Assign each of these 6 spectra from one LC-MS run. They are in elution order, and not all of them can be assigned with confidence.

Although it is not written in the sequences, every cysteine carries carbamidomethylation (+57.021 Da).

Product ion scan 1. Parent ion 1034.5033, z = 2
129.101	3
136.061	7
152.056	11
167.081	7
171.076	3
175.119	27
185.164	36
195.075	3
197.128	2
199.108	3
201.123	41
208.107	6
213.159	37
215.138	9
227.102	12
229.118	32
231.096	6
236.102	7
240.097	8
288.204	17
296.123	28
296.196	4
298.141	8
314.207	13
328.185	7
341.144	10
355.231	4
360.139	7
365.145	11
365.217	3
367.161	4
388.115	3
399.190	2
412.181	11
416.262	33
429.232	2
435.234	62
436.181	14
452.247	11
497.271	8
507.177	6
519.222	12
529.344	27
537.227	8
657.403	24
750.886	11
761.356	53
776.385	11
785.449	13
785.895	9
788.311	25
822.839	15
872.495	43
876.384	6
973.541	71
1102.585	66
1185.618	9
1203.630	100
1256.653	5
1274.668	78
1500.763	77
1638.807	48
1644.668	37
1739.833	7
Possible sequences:
- VLTSS[+79.9663]PEATETSQQLQLR | tentative, 55%
- VLTS[+79.9663]SPEATETSQQLQLR | tentative, 45%
Protein: NFATC2-interacting protein (NFATC2IP, Q8NCF5); Residues: 334-351
Peak assignments (first sequence):
129.101	3	none
136.061	7	none
152.056	11	none
167.081	7	none
171.076	3	none
175.119	27	y1+
185.164	36	a2+
195.075	3	none
197.128	2	LT-H2O internal
199.108	3	PE-CO internal
201.123	41	none
208.107	6	none
213.159	37	b2+
215.138	9	LT internal
227.102	12	PE internal
229.118	32	none
231.096	6	TE internal
236.102	7	none
240.097	8	none
288.204	17	y2+
296.123	28	none
296.196	4	b3-H2O+
298.141	8	PEA internal
314.207	13	b3+
328.185	7	none
341.144	10	none
355.231	4	LQL internal
360.139	7	none
365.145	11	none
365.217	3	none
367.161	4	none
388.115	3	none
399.190	2	none
412.181	11	none
416.262	33	y3+
429.232	2	none
435.234	62	none
436.181	14	none
452.247	11	none
497.271	8	none
507.177	6	none
519.222	12	none
529.344	27	y4+
537.227	8	none
657.403	24	y5+
750.886	11	y13++
761.356	53	none
776.385	11	none
785.449	13	none
785.895	9	none
788.311	25	none
822.839	15	none
872.495	43	y7+
876.384	6	none
973.541	71	y8+
1102.585	66	y9+
1185.618	9	y10-H2O+
1203.630	100	y10+
1256.653	5	y11-H2O+
1274.668	78	y11+
1500.763	77	y13+
1638.807	48	none
1644.668	37	none
1739.833	7	none

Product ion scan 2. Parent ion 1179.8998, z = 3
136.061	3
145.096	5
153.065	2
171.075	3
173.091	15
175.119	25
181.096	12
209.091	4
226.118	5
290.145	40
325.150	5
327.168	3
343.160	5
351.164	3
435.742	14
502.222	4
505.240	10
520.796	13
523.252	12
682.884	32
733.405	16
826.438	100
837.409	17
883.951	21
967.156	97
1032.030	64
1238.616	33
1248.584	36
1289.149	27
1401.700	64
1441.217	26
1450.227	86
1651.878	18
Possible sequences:
- TASTPTPPQT[+79.9663]GGGLEPQAN[+0.9840]GETPQVAVIVRPDDR | fairly confident, 90%
Elemental formula: C146H238N43O57P; Protein: Eukaryotic translation initiation factor 4 gamma 1 (EIF4G1, Q04637); Residues: 202-235
Peak assignments:
136.061	3	none
145.096	5	a2+
153.065	2	none
171.075	3	none
173.091	15	b2+
175.119	25	y1+
181.096	12	none
209.091	4	none
226.118	5	PQ internal
290.145	40	y2+
325.150	5	none
327.168	3	none
343.160	5	b4-H2O+
351.164	3	none
435.742	14	y7++
502.222	4	y4+
505.240	10	none
520.796	13	y9++
523.252	12	none
682.884	32	y12++
733.405	16	y13++
826.438	100	y15++
837.409	17	none
883.951	21	y16++
967.156	97	none
1032.030	64	y19++
1238.616	33	y24++
1248.584	36	none
1289.149	27	none
1401.700	64	none
1441.217	26	y28-H3PO4++
1450.227	86	none
1651.878	18	y15+

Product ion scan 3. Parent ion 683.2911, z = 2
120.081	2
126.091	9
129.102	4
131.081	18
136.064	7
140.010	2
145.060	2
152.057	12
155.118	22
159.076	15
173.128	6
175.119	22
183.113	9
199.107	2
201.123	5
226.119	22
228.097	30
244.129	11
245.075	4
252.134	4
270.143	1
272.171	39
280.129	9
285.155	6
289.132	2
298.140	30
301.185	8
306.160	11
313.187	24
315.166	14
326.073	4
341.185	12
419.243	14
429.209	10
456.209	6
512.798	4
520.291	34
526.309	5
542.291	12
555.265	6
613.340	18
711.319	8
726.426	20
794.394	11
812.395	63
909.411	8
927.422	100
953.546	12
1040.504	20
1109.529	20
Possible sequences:
- SAS[+79.9663]LDEYTLMR | confident, 99%
Elemental formula: C54H89N14O23PS; Protein: Insulin receptor substrate 2 (IRS2, Q9Y4H2); Residues: 592-602
Peak assignments:
120.081	2	none
126.091	9	none
129.102	4	none
131.081	18	a2+
136.064	7	none
140.010	2	none
145.060	2	none
152.057	12	none
155.118	22	none
159.076	15	b2+
173.128	6	none
175.119	22	y1+
183.113	9	none
199.107	2	none
201.123	5	none
226.119	22	none
228.097	30	b3-H3PO4+
244.129	11	none
245.075	4	DE internal
252.134	4	none
270.143	1	none
272.171	39	none
280.129	9	none
285.155	6	none
289.132	2	y2-NH3+
298.140	30	none
301.185	8	none
306.160	11	y2+
313.187	24	none
315.166	14	none
326.073	4	b3+
341.185	12	b4-H3PO4+
419.243	14	y3+
429.209	10	none
456.209	6	b5-H3PO4+
512.798	4	none
520.291	34	y4+
526.309	5	none
542.291	12	none
555.265	6	y9-H3PO4++
613.340	18	none
711.319	8	none
726.426	20	none
794.394	11	none
812.395	63	y6+
909.411	8	y7-H2O+
927.422	100	y7+
953.546	12	none
1040.504	20	y8+
1109.529	20	y9-H3PO4+

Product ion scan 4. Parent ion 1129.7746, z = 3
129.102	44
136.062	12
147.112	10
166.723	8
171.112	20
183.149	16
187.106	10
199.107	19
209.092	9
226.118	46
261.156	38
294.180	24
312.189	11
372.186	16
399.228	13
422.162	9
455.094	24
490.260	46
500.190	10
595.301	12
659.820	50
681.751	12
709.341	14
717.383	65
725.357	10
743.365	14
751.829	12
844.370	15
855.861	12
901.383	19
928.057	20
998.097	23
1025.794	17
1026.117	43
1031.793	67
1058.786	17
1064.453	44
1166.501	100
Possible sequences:
- TPLSFTNPLHS[+79.9663]DDS[+79.9663]DS[+79.9663]DERNSDGAVTQNK | doubtful, 35%
- TPLSFTNPLHS[+79.9663]DDS[+79.9663]DSDERNS[+79.9663]DGAVTQNK | doubtful, 10%
- TPLSFT[+79.9663]NPLHS[+79.9663]DDS[+79.9663]DSDERNSDGAVTQNK | doubtful, 5%
- TPLSFTNPLHS[+79.9663]DDSDS[+79.9663]DERNS[+79.9663]DGAVTQNK | doubtful, 5%
Peak assignments (first sequence):
129.102	44	y1-H2O+
136.062	12	none
147.112	10	y1+
166.723	8	none
171.112	20	a2+
183.149	16	none
187.106	10	none
199.107	19	b2+
209.092	9	none
226.118	46	none
261.156	38	y2+
294.180	24	b3-H2O+
312.189	11	b3+
372.186	16	y3-NH3+
399.228	13	b4+
422.162	9	none
455.094	24	none
490.260	46	y4+
500.190	10	none
595.301	12	y11++
659.820	50	y12++
681.751	12	none
709.341	14	none
717.383	65	y7+
725.357	10	none
743.365	14	b7-H2O+
751.829	12	none
844.370	15	none
855.861	12	none
901.383	19	none
928.057	20	none
998.097	23	none
1025.794	17	none
1026.117	43	none
1031.793	67	none
1058.786	17	none
1064.453	44	none
1166.501	100	none

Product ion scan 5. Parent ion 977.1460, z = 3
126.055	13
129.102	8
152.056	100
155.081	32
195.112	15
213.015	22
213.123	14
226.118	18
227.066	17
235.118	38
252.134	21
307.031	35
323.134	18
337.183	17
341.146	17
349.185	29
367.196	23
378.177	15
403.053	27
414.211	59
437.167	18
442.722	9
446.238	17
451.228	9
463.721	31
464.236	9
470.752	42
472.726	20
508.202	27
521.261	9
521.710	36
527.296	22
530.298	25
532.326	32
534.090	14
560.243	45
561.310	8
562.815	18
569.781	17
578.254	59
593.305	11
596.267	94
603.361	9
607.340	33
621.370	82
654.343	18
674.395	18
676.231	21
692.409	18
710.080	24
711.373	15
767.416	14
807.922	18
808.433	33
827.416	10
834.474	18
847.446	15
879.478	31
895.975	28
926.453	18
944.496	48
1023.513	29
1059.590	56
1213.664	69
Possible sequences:
- EAAS[+79.9663]PGTPGPPPPPPAASGPGPGAAAAPHLLAA | leaning, 75%
- EAASPGT[+79.9663]PGPPPPPPAASGPGPGAAAAPHLLAA | doubtful, 15%
Protein: Krueppel-like factor 16 (KLF16, Q9BXK1); Residues: 49-81
Peak assignments (first sequence):
126.055	13	none
129.102	8	none
152.056	100	none
155.081	32	none
195.112	15	none
213.015	22	none
213.123	14	none
226.118	18	PGA internal
227.066	17	none
235.118	38	none
252.134	21	PGP internal
307.031	35	none
323.134	18	none
337.183	17	PPAA internal
341.146	17	b4-H3PO4+
349.185	29	PGPP internal
367.196	23	none
378.177	15	none
403.053	27	none
414.211	59	none
437.167	18	none
442.722	9	none
446.238	17	PGPPP internal
451.228	9	PGPGAA internal
463.721	31	none
464.236	9	none
470.752	42	none
472.726	20	none
508.202	27	none
521.261	9	none
521.710	36	none
527.296	22	none
530.298	25	y12++
532.326	32	PHLLA internal
534.090	14	none
560.243	45	none
561.310	8	none
562.815	18	none
569.781	17	none
578.254	59	none
593.305	11	none
596.267	94	b7-H3PO4+
603.361	9	none
607.340	33	y14++
621.370	82	y6+
654.343	18	none
674.395	18	none
676.231	21	b7-H2O+
692.409	18	y7+
710.080	24	none
711.373	15	none
767.416	14	none
807.922	18	none
808.433	33	none
827.416	10	none
834.474	18	y9+
847.446	15	y20++
879.478	31	none
895.975	28	y21++
926.453	18	none
944.496	48	y22++
1023.513	29	none
1059.590	56	y12+
1213.664	69	y14+

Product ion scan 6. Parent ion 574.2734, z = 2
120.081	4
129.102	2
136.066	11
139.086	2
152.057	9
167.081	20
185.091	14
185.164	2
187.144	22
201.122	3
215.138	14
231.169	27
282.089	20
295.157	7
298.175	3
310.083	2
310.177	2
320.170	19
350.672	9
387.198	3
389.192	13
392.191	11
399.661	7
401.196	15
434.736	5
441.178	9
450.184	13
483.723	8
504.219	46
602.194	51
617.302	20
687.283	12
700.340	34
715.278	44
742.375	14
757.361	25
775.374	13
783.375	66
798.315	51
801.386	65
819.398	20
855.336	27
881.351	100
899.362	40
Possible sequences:
- RYS[+79.9663]DLTTLV | confident, 99%
Elemental formula: C47H79N12O19P; Protein: DNA replication licensing factor MCM3 (MCM3, P25205); Residues: 158-166
Peak assignments:
120.081	4	none
129.102	2	none
136.066	11	none
139.086	2	none
152.057	9	none
167.081	20	none
185.091	14	none
185.164	2	none
187.144	22	none
201.122	3	none
215.138	14	none
231.169	27	y2+
282.089	20	none
295.157	7	none
298.175	3	none
310.083	2	none
310.177	2	none
320.170	19	b2+
350.672	9	none
387.198	3	none
389.192	13	b3-H3PO4+
392.191	11	none
399.661	7	b6-H2O++
401.196	15	none
434.736	5	none
441.178	9	none
450.184	13	b7-H2O++
483.723	8	none
504.219	46	b4-H3PO4+
602.194	51	b4+
617.302	20	b5-H3PO4+
687.283	12	a5+
700.340	34	none
715.278	44	b5+
742.375	14	none
757.361	25	none
775.374	13	none
783.375	66	none
798.315	51	b6-H2O+
801.386	65	none
819.398	20	b7-H3PO4+
855.336	27	none
881.351	100	none
899.362	40	b7-H2O+

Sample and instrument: The sample was prepared from Homo sapiens. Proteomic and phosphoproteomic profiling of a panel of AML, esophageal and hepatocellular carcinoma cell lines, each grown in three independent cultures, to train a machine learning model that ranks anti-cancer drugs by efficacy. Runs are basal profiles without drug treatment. The sample: material: cancer cell line. Enzyme: trypsin. MS used: Q Exactive Plus.